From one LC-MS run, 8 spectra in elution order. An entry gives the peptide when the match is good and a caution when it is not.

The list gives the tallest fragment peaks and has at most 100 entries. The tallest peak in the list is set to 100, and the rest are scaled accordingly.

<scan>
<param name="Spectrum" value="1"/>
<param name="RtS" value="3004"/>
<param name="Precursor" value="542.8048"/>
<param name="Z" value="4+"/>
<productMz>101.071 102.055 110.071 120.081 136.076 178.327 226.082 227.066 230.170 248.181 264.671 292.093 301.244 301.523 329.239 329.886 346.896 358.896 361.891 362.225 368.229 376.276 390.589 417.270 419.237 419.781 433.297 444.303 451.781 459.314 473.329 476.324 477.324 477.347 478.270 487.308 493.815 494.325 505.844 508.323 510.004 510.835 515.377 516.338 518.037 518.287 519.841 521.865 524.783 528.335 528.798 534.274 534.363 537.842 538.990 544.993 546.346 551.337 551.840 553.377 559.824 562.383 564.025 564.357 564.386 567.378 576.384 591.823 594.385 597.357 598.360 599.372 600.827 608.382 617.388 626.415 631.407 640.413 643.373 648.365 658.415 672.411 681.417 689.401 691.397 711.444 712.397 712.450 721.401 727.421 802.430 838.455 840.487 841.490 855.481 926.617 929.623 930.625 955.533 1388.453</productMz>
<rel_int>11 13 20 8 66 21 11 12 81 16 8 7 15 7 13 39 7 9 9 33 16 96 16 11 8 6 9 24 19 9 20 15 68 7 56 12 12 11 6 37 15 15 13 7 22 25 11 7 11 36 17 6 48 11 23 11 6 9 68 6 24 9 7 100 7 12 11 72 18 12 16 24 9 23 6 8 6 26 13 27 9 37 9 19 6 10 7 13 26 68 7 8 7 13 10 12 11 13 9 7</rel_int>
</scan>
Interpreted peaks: 376.276 = y1; 477.324 = y2; 564.357 = y3; 727.421 = y4; 855.481 = y5; 329.239 = b1; 417.270 = b3++; 600.827 = b6++; 721.401 = b8++; 459.314 = y2-H2O; 546.346 = y3-H2O; 838.455 = y5-NH3; 419.237 = y5-H2O++; 451.781 = b4-H3PO4++; 508.323 = b5-H3PO4++; 551.840 = b6-H3PO4++; 591.823 = b6-H2O++; 608.382 = b7-H3PO4++; 648.365 = b7-H2O++; 672.411 = b8-H3PO4++; 712.397 = b8-H2O++; 301.244 = a1; 101.071 = Imm-Q; 136.076 = Imm-Y; 230.170 = tag ion
Putative peptide: [TMT6plex]-VM[Oxidation]K[TMT6plex]S[Phospho]LSLQYSTK[TMT6plex]
ID confidence: confident
Alternatives: none
Bond coverage: 8 of 11
Neutral mass: 2167.190 Da

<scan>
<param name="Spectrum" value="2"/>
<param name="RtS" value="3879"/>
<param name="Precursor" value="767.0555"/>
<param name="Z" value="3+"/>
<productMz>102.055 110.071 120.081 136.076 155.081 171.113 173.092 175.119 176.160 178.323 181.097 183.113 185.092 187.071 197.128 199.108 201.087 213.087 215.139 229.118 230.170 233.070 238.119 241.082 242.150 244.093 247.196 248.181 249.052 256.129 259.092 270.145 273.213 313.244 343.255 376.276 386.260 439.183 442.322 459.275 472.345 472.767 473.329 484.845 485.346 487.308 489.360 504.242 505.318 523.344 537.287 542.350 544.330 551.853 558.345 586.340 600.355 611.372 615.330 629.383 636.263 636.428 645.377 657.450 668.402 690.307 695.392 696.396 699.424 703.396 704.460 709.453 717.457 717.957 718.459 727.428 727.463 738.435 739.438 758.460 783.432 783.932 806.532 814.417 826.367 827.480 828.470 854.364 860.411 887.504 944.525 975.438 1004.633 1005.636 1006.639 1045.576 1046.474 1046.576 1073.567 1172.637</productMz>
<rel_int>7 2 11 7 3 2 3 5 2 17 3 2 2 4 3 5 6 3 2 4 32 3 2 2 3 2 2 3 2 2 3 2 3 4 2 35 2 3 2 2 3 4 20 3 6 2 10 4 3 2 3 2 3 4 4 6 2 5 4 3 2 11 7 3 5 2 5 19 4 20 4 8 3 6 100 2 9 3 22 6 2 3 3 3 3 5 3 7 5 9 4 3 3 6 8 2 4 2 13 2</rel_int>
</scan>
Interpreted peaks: 376.276 = y1; 473.329 = y2; 558.345 = b4; 645.377 = b5; 758.460 = b6; 887.504 = b7; 944.525 = b8; 1073.567 = b9; 1172.637 = b10; 542.350 = y3-H3PO4; 629.383 = y4-H3PO4; 273.213 = a1; 1045.576 = a9; 102.055 = Imm-E; 230.170 = tag ion; 1046.576 = a9 M+1
Putative peptide: [TMT6plex]-ASLGSLEGEVEAEASS[Phospho]PK[TMT6plex]
ID confidence: likely
Alternatives: [TMT6plex]-ASLGSLEGEVEAEAS[Phospho]SPK[TMT6plex] [unlikely]
Neutral mass: 2298.145 Da

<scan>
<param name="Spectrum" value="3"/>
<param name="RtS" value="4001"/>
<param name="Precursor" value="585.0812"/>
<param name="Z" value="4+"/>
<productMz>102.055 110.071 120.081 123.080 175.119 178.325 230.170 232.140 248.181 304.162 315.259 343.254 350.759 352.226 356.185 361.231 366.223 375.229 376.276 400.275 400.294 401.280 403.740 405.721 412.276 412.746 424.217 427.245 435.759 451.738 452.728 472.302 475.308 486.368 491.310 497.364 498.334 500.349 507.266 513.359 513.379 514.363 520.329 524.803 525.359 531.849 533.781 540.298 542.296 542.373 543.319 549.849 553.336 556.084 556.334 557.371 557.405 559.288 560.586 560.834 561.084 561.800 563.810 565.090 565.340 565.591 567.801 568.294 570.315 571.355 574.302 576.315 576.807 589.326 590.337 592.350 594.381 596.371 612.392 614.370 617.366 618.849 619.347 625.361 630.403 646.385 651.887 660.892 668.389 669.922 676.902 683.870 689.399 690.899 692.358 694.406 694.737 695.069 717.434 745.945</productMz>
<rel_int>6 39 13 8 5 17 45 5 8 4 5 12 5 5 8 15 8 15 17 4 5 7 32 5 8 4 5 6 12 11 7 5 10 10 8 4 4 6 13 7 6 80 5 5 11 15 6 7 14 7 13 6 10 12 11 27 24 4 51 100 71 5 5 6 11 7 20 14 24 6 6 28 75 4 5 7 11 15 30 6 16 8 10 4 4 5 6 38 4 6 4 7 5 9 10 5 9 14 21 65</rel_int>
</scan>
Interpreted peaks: 376.276 = y1; 592.350 = y3; 475.308 = y4++; 531.849 = y5++; 596.371 = y6++; 660.892 = y7++; 717.434 = y8++; 745.945 = y9++; 543.319 = y10+++; 343.254 = b1; 424.217 = b5++; 452.728 = b6++; 651.887 = y7-H2O++; 412.276 = b2-H3PO4; 525.359 = b3-H3PO4; 612.392 = b4-H3PO4; 692.358 = b4-H2O; 375.229 = b5-H3PO4++; 403.740 = b6-H3PO4++; 524.803 = b8-H3PO4++; 589.326 = b9-H3PO4++; 315.259 = a1; 560.586 = precursor-H3PO4++++; 102.055 = Imm-E; 110.071 = Imm-H; 230.170 = tag ion; 560.834 = precursor-H3PO4++++ M+1; 561.084 = precursor-H3PO4++++ M+2
Putative peptide: [TMT6plex]-LS[Phospho]ISHGLEELK[TMT6plex]SEK[TMT6plex]
ID confidence: probable
Alternatives: none
Bond coverage: 10 of 13
Neutral mass: 2336.296 Da

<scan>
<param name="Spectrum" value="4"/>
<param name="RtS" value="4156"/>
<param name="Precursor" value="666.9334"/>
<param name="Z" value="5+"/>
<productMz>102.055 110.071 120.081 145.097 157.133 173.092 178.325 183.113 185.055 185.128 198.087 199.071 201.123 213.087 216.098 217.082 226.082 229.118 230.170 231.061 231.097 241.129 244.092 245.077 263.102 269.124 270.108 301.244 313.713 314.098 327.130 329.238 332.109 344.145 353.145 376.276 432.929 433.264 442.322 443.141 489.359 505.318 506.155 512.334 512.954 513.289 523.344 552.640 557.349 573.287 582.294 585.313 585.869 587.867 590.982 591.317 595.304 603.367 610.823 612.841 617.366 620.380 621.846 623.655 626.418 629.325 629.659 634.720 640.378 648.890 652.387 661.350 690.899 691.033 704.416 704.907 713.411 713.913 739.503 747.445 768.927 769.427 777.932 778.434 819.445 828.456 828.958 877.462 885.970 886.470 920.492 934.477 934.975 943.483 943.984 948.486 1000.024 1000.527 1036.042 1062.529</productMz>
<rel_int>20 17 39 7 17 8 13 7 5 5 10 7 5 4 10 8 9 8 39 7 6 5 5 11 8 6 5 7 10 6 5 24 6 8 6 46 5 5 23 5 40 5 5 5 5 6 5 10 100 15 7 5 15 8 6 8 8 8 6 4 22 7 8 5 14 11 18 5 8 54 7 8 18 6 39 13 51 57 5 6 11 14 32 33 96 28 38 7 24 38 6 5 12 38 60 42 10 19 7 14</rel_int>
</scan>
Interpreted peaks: 376.276 = y1; 489.359 = y2; 626.418 = y3; 313.713 = y3++; 739.503 = y4; 512.334 = y6++; 585.869 = y7++; 329.238 = b1; 442.322 = b2; 557.349 = b3; 704.416 = b4; 819.445 = b5; 948.486 = b6; 1062.529 = b7; 620.380 = y8-H3PO4++; 648.890 = y9-H3PO4++; 713.411 = y10-H3PO4++; 777.932 = y11-H3PO4++; 828.456 = y12-H3PO4++; 885.970 = y13-H3PO4++; 943.483 = y14-H3PO4++; 1000.024 = y15-H3PO4++; 301.244 = a1; 920.492 = a6; 145.097 = TA-CO internal; 157.133 = AL-CO internal; 173.092 = TA internal; 185.128 = AL internal; 198.087 = NT-H2O internal; 199.071 = DT-H2O internal; 201.123 = ID-CO internal; 213.087 = TE-H2O internal; 216.098 = NT internal; 217.082 = DT internal; 226.082 = EN-H2O internal; 229.118 = ID internal; 231.061 = DD internal; 231.097 = TE internal; 244.092 = EN internal; 245.077 = DE internal; 263.102 = DF internal; 314.098 = DDT-H2O internal; 332.109 = DDT internal; 344.145 = LDD internal; 102.055 = Imm-E; 110.071 = Imm-H; 120.081 = Imm-F; 230.170 = tag ion; 713.913 = y10-H3PO4++ M+1; 778.434 = y11-H3PO4++ M+1; 828.958 = y12-H3PO4++ M+1; 886.470 = y13-H3PO4++ M+1; 943.984 = y14-H3PO4++ M+1; 1000.527 = y15-H3PO4++ M+1
Putative peptide: [TMT6plex]-VIDFDENTALDDTEEGS[Phospho]FRQLHLK[TMT6plex]
ID confidence: confident
Alternatives: none
Bond coverage: 13 of 23
Neutral mass: 3329.631 Da

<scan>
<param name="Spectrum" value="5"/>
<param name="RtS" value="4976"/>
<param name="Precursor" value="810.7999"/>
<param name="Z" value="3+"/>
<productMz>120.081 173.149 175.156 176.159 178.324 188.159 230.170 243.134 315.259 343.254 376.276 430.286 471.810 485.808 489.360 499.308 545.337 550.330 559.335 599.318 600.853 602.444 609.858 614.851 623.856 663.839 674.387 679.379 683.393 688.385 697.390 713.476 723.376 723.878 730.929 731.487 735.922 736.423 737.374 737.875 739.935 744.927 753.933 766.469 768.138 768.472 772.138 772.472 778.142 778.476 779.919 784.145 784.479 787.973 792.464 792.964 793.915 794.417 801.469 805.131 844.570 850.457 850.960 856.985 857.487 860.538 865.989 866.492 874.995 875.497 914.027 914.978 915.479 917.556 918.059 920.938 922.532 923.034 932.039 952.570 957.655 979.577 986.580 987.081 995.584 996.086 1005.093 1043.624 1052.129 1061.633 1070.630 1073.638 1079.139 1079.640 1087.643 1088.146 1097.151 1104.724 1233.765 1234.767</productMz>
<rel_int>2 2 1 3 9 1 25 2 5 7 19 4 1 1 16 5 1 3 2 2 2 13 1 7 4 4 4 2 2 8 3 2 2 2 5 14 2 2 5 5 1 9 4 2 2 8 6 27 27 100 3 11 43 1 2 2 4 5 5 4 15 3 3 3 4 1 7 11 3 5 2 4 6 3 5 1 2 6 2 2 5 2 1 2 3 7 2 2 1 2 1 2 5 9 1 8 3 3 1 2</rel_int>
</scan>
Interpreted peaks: 376.276 = y1; 489.360 = y2; 602.444 = y3; 731.487 = y4; 844.570 = y5; 957.655 = y6; 1104.724 = y7; 1233.765 = y8; 860.538 = y10++; 917.556 = y11++; 343.254 = b1; 430.286 = b2; 599.318 = b6++; 663.839 = b7++; 737.374 = b8++; 793.915 = b9++; 850.457 = b10++; 914.978 = b11++; 713.476 = y4-H2O; 995.584 = y13-H3PO4++; 499.308 = b3-H3PO4; 485.808 = b5-H3PO4++; 550.330 = b6-H3PO4++; 614.851 = b7-H3PO4++; 688.385 = b8-H3PO4++; 744.927 = b9-H3PO4++; 801.469 = b10-H3PO4++; 865.989 = b11-H3PO4++; 922.532 = b12-H3PO4++; 315.259 = a1; 778.142 = precursor-H3PO4+++; 805.131 = precursor-NH3+++; 120.081 = Imm-F; 230.170 = tag ion; 737.875 = b8++ M+1; 794.417 = b9++ M+1; 850.960 = b10++ M+1; 866.492 = b11-H3PO4++ M+1; 915.479 = b11++ M+1; 918.059 = y11++ M+1; 1234.767 = y8 M+1
Putative peptide: [TMT6plex]-LSS[Phospho]NK[TMT6plex]EEFILEILK[TMT6plex]
ID confidence: confident
Alternatives: none
Bond coverage: 12 of 13
Neutral mass: 2429.378 Da

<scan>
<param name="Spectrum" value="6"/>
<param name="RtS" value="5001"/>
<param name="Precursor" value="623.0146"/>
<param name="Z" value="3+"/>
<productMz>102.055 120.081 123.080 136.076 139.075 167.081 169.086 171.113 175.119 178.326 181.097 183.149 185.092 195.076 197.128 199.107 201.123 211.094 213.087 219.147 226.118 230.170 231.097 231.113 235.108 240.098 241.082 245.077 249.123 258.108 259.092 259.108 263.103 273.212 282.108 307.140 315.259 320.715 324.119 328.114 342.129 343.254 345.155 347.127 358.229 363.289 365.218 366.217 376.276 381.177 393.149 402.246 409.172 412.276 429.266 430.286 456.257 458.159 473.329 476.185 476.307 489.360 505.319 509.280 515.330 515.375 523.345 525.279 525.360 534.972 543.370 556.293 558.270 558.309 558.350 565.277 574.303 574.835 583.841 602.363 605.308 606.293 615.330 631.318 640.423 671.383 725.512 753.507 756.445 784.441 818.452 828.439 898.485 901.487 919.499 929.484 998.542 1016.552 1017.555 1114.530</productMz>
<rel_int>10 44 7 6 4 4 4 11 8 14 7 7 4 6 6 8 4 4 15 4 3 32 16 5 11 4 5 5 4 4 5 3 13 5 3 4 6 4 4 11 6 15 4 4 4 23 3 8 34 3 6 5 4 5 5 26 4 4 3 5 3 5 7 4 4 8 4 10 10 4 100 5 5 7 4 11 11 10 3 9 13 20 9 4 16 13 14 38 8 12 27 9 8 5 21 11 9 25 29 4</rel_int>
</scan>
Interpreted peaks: 175.119 = y1; 402.246 = y3; 515.330 = y4; 602.363 = y5; 1114.530 = y9; 343.254 = b1; 430.286 = b2; 543.370 = b3; 640.423 = b4; 753.507 = b5; 671.383 = y6-H3PO4; 818.452 = y7-H3PO4; 919.499 = y8-H3PO4; 1016.552 = y9-H3PO4; 605.308 = y10-H2O++; 412.276 = b2-H2O; 525.360 = b3-H2O; 315.259 = a1; 515.375 = a3; 725.512 = a5; 120.081 = Imm-F; 230.170 = tag ion; 1017.555 = y9-H3PO4 M+1
Putative peptide: [TMT6plex]-ISLPLPTFS[Phospho]SLNLR
ID confidence: probable
Alternatives: none
Bond coverage: 9 of 13
Neutral mass: 1866.022 Da

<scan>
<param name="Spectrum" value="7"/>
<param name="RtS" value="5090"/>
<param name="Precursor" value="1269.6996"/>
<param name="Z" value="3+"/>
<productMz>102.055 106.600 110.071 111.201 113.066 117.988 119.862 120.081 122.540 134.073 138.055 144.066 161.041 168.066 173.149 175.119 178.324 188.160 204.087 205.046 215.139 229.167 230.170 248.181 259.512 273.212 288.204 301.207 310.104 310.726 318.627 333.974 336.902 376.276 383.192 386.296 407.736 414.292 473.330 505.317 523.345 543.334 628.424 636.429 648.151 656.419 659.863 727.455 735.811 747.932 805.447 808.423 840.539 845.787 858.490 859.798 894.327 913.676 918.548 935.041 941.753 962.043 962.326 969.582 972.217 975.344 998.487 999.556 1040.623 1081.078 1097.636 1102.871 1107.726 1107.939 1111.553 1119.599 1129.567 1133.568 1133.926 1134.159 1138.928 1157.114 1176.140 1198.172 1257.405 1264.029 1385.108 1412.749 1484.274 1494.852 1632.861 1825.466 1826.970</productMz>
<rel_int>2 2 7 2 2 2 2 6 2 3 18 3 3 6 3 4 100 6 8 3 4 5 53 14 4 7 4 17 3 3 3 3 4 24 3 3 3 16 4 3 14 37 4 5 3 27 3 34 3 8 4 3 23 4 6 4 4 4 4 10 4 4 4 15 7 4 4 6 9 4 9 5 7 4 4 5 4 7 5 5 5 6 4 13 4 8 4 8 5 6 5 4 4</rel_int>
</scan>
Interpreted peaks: 376.276 = y1; 523.345 = y2; 636.429 = y3; 1107.726 = y5; 1494.852 = y8; 747.932 = y8++; 805.447 = y9++; 1198.172 = y14++; 1484.274 = y20++; 301.207 = b1; 414.292 = b2; 543.334 = b3; 656.419 = b4; 727.455 = b5; 840.539 = b6; 969.582 = b7; 1040.623 = b8; 1097.636 = b9; 1412.749 = b12; 935.041 = b14++; 999.556 = b15++; 1157.114 = b18++; 273.212 = a1; 386.296 = a2; 628.424 = a4; 1264.029 = precursor-NH3+++; 102.055 = Imm-E; 120.081 = Imm-F; 230.170 = tag ion
Putative peptide: [TMT6plex]-ALELAIEAGAEDVK[TMT6plex]EAEDEEEK[TMT6plex]NLFK[TMT6plex]
ID confidence: confident
Alternatives: none
Bond coverage: 18 of 25
Neutral mass: 3806.077 Da

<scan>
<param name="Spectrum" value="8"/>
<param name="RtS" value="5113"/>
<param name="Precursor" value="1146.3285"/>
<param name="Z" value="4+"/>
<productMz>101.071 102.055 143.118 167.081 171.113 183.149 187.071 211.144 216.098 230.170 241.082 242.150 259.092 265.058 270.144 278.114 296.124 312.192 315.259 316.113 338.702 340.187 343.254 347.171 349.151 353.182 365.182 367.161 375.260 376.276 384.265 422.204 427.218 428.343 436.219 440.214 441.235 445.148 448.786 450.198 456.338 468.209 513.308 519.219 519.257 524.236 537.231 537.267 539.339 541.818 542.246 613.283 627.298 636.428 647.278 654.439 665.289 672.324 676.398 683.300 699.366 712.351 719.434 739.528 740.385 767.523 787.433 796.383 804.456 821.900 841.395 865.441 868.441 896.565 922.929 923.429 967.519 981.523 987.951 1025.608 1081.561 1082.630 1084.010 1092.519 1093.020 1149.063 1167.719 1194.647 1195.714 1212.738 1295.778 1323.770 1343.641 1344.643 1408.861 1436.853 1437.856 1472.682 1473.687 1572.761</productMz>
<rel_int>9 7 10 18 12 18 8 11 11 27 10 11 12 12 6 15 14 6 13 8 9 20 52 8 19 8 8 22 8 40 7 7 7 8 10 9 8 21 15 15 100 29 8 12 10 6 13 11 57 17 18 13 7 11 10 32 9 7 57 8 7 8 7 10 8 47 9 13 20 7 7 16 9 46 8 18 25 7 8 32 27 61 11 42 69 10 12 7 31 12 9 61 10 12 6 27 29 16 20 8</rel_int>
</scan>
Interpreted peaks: 376.276 = y1; 539.339 = y2; 676.398 = y3; 338.702 = y3++; 804.456 = y4; 967.519 = y5; 1081.561 = y6; 1194.647 = y7; 1343.641 = y8; 672.324 = y8++; 1472.682 = y9; 821.900 = y11++; 922.929 = y13++; 1092.519 = y16++; 1149.063 = y17++; 343.254 = b1; 456.338 = b2; 654.439 = b4; 767.523 = b5; 896.565 = b6; 1025.608 = b7; 1082.630 = b8; 1195.714 = b9; 1323.770 = b10; 1436.853 = b11; 787.433 = y4-NH3; 1084.010 = y16-NH3++; 636.428 = b4-H2O; 315.259 = a1; 428.343 = a2; 739.528 = a5; 1167.719 = a9; 1295.778 = a10; 1408.861 = a11; 143.118 = GL-CO internal; 171.113 = GL internal; 183.149 = IP-CO internal; 187.071 = EG internal; 211.144 = IP internal; 216.098 = SQ internal; 241.082 = EE-H2O internal; 242.150 = LQ internal; 259.092 = EE internal; 265.058 = PS[Phospho] internal; 270.144 = PTA internal; 278.114 = NY internal; 312.192 = IPT internal; 316.113 = EEG internal; 340.187 = PLE internal; 427.218 = PLES internal; 441.235 = PTLE internal; 519.257 = LNYQ internal; 542.246 = PLESD internal; 613.283 = PLESDA internal; 627.298 = PTLEEG internal; 101.071 = Imm-Q; 102.055 = Imm-E; 230.170 = tag ion; 923.429 = y13++ M+1; 1093.020 = y16++ M+1; 1344.643 = y8 M+1; 1437.856 = b11 M+1; 1473.687 = y9 M+1
Putative peptide: [TMT6plex]-IIPTLEEGLQLPS[Phospho]PTATSQLPLESDAVEC[Methylthio]LNYQHYK[TMT6plex]
ID confidence: likely
Alternatives: [TMT6plex]-IIPTLEEGLQLPSPTATS[Phospho]QLPLESDAVEC[Methylthio]LNYQHYK[TMT6plex] [unlikely]; [TMT6plex]-IIPTLEEGLQLPSPTAT[Phospho]SQLPLESDAVEC[Methylthio]LNYQHYK[TMT6plex] [unlikely]; [TMT6plex]-IIPTLEEGLQLPSPT[Phospho]ATSQLPLESDAVEC[Methylthio]LNYQHYK[TMT6plex] [unlikely]
Neutral mass: 4581.285 Da

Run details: Source species: Mus musculus. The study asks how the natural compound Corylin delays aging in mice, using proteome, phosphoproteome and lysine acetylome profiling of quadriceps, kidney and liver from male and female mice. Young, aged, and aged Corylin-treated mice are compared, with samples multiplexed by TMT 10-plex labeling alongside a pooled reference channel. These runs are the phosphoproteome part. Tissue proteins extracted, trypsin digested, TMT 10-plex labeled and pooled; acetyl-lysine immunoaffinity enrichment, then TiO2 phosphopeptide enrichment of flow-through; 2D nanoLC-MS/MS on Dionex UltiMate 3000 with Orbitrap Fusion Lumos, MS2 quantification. Sample conditions: strain: C57BL/6J; material: quadriceps muscle; extract: TiO2 phosphopeptide enrichment (acetyl-lysine flow-through); sex: male; mixed groups: young, aged, aged + Corylin, pooled reference. The peptides come from proteins digested with trypsin. Instrument: Orbitrap Fusion Lumos.